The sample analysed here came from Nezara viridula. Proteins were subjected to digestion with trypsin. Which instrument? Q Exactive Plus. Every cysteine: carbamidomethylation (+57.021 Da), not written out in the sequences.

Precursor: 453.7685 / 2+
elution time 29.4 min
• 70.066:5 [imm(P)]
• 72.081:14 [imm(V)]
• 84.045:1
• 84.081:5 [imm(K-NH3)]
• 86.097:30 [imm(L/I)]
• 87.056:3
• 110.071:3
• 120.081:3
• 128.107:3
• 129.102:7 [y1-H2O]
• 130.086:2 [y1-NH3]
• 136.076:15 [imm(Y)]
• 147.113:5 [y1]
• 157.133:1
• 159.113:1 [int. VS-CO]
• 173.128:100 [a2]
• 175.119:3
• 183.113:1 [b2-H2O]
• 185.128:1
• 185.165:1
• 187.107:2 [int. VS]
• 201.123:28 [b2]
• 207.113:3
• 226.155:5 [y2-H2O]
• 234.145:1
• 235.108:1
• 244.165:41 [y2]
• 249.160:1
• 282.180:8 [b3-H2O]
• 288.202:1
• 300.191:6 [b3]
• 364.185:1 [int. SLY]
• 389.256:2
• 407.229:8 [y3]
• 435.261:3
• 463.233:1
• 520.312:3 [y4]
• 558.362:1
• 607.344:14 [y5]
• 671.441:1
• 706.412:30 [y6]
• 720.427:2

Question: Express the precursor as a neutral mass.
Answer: 905.522 Da, the result of (m/z minus 1.00728) times 2.

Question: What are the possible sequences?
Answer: SIVSLYPK 0.99

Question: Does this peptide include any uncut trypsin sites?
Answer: There are none.

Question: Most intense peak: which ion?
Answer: m/z: 173.128 | Ion: a2 | Description: the first 2 residues (SI), charge 1+, minus CO

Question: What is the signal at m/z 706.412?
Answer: Assignment for m/z 706.412: y6, i.e. the last 6 residues (VSLYPK), charge 1+.

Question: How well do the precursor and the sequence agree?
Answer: With a calculated m/z of 453.7684, the error comes to +0.3 ppm.